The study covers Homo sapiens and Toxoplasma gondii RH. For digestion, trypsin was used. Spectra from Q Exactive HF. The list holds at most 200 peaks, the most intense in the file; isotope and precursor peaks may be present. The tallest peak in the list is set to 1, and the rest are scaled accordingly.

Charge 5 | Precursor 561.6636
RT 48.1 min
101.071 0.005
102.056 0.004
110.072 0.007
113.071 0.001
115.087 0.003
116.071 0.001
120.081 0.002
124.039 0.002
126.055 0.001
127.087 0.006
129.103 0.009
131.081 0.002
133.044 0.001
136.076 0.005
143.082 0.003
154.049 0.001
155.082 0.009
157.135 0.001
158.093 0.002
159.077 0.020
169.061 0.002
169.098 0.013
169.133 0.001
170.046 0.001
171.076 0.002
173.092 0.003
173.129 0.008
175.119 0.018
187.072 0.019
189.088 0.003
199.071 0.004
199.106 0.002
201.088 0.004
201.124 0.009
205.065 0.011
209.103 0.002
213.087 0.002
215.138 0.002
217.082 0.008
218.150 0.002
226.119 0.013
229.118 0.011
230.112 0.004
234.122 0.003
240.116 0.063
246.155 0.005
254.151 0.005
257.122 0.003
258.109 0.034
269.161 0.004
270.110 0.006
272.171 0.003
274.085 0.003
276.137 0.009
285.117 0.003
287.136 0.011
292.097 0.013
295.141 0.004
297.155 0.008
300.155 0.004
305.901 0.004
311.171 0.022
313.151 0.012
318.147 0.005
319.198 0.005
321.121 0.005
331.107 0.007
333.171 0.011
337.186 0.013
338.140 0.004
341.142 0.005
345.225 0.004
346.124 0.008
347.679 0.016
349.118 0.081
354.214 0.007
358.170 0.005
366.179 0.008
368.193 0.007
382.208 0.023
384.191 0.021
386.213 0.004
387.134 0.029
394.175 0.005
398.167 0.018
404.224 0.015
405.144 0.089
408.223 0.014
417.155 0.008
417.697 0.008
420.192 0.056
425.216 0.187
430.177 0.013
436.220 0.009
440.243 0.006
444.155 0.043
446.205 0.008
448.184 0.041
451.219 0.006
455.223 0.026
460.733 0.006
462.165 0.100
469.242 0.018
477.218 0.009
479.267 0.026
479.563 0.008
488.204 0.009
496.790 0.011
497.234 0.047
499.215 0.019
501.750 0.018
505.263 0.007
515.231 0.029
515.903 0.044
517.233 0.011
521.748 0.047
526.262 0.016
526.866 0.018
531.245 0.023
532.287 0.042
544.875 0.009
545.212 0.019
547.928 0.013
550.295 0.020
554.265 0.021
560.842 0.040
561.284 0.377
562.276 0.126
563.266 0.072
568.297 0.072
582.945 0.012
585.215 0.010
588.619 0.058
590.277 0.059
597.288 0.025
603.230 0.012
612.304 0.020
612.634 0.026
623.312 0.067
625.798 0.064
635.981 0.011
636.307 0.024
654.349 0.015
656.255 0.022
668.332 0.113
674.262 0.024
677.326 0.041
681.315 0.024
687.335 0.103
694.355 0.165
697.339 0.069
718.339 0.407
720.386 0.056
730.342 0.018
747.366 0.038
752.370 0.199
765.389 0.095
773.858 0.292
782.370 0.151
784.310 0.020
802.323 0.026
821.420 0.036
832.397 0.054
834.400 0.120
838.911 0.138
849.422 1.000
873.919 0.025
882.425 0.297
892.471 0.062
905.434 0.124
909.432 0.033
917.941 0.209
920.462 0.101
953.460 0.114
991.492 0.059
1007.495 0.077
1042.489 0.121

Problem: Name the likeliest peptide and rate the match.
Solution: {"GEASEEAAGPAASLQGQAHHAHEGAQHR": "high"}

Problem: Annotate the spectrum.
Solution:
718.339,y(13)^2
882.425,y(16)^2
773.858,y(14)-NH3^2
917.941,y(17)^2
782.370,y(14)^2
838.911,y(15)^2
905.434,y(8)
1042.489,y(9)
834.400,y(7)
953.460,y(18)^2
668.332,y(19)^3
687.335,y(20)^3
568.297,y(5)
697.339,y(6)
625.798,y(11)^2
590.277,y(10)^2
588.619,y(16)^3
521.748,y(9)^2
258.109,b(3)
909.432,y(17)-NH3^2
802.323,b(9)
612.634,y(17)^3 isotope
873.919,y(16)-NH3^2
674.262,b(7)
681.315,y(12)-NH3^2
656.255,b(7)-H2O
159.077,a(2)
612.304,y(17)^3
784.310,b(9)-H2O
187.072,b(2)
175.119,y(1)
169.098,internal-PA
226.119,internal-AGP
603.230,b(6)
635.981,y(18)^3
585.215,b(6)-H2O
276.137,y(5)-NH3^2
155.082,internal-GP
201.124,internal-SL
173.129,internal-SL-CO
297.155,internal-AAGP
346.124,internal-SEE
217.082,internal-SE
417.697,y(7)^2
110.072,imm(H)
440.243,y(3)
127.087,internal-GP-CO
101.071,imm(Q)
230.112,a(3)
102.056,imm(E)
199.071,internal-SE-H2O
201.088,internal-EA
143.082,internal-AA
173.092,internal-EA-CO
189.088,internal-SE-CO
115.087,internal-AA-CO
158.093,y(1)-NH3
169.061,b(2)-H2O
209.103,internal-AH
Likely co-fragmented peptide: LDATSNSITAK/2 at m/z 560.80, with y(2) 218.150, b(2) 229.118, b(3) 300.155, y(3) 319.198, y(7) 720.386, y(9) 892.471